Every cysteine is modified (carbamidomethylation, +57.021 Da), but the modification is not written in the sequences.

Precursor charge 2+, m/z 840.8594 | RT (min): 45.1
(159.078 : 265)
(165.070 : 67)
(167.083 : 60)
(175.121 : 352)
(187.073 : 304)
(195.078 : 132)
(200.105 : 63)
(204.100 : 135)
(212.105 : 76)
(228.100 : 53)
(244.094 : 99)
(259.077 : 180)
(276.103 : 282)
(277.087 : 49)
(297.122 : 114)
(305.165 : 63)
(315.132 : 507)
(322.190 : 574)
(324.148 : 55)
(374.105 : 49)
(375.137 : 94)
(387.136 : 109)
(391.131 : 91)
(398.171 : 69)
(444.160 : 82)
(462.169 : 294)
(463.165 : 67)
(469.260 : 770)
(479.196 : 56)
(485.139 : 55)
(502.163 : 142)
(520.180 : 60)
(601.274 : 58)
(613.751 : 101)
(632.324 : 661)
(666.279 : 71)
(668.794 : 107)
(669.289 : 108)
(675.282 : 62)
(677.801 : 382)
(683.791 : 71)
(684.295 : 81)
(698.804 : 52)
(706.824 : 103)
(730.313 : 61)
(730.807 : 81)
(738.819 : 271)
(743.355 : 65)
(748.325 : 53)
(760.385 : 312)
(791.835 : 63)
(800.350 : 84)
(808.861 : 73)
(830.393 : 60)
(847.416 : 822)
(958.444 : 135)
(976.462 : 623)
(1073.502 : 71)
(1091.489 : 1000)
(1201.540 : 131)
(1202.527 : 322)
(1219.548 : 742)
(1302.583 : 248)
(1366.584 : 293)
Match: DAQM(ox)QDESQYFFR - 99%
Modifications: oxidation on M4
Molecular formula: C72H101N19O26S
Monoisotopic mass: 1679.6886 Da
Matched intensity: 78%
Species: Homo sapiens
Neutral mass: 1679.704 Da
Order not fixed by the main ion series: D1-A2
Assignments: y8 1091.489; y6 847.416; y3 469.260; y9 1219.548; y4 632.324; y7 976.462; y2 322.190; b3 315.132; y1 175.121; y9-NH3 1202.527; y5 760.385; b2 187.073; b4 462.169; y10 1366.584; int(QM(ox)) 276.103; y11-H2O++ 738.819; a2 159.078; y10-CH4SO 1302.583; y7-H2O 958.444; y9-H2O 1201.540; b3-H2O 297.122; int(QD) 244.094; int(M(ox)QD) 391.131; b4-H2O 444.160; y10++ iso1 684.295; parent-CH4SO++ 808.861; y10++ 683.791; b4-CH4SO 398.171; y5-NH3 743.355; int(AQ) 200.105; y2-NH3 305.165; y10-NH3++ 675.282; y6-NH3 830.393; y9-H2O++ 601.274

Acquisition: The sample was sourced from Homo sapiens. The digest was prepared with trypsin. For these spectra the fragmentation method was HCD.